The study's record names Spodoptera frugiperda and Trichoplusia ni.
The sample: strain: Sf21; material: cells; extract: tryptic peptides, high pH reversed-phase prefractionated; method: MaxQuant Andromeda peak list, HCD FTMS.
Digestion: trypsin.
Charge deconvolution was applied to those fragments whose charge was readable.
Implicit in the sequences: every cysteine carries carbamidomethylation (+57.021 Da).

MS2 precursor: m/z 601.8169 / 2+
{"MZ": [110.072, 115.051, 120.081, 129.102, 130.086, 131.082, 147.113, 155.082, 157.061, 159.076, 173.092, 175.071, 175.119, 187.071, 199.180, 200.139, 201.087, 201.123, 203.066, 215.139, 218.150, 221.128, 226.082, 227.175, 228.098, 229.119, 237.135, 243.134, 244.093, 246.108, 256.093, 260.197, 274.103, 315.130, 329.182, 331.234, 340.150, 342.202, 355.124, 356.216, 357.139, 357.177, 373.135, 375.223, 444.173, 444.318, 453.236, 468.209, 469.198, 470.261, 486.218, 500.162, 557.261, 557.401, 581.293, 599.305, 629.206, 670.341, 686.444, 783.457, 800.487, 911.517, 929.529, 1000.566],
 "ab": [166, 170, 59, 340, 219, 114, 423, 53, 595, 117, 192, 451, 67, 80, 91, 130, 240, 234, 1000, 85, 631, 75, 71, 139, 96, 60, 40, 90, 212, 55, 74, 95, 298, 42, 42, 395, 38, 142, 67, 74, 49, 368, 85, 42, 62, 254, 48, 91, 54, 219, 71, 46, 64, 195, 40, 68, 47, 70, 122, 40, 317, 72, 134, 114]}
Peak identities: 129.102 = y1-H2O; 130.086 = y1-NH3; 147.113 = y1; 159.076 = int. DA-CO; 173.092 = int. AE-CO; 175.071 = a2; 187.071 = int. DA; 199.180 = int. LL-CO; 200.139 = y2-H2O; 201.087 = int. AE; 201.123 = y2-NH3; 203.066 = b2; 215.139 = int. EL-CO; 218.150 = y2; 226.082 = int. EN-H2O; 227.175 = int. LL; 243.134 = int. EL; 244.093 = int. EN; 246.108 = a3; 256.093 = b3-H2O; 274.103 = b3; 315.130 = int. AEN; 331.234 = y3; 355.124 = int. ENE-H2O; 356.216 = int. ELL; 357.177 = int. NEL; 373.135 = int. ENE; 444.173 = int. AENE; 444.318 = y4; 470.261 = int. NELL; 486.218 = int. ENEL; 500.162 = b5-NH3; 557.401 = y5; 629.206 = b6-NH3; 686.444 = y6; 783.457 = y7-NH3; 800.487 = y7; 911.517 = y8-H2O; 929.529 = y8; 1000.566 = y9
Candidate: SDAENELLIAK, almost certain
Modified residues: none
Formula: C51H87N13O20
Theoretical neutral mass: 1201.6190 Da
Precursor mass error: +0.2 ppm
Matched intensity: 77%
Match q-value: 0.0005
Precursor neutral mass: 1201.619 Da
Order not shown by the fragments: S1-D2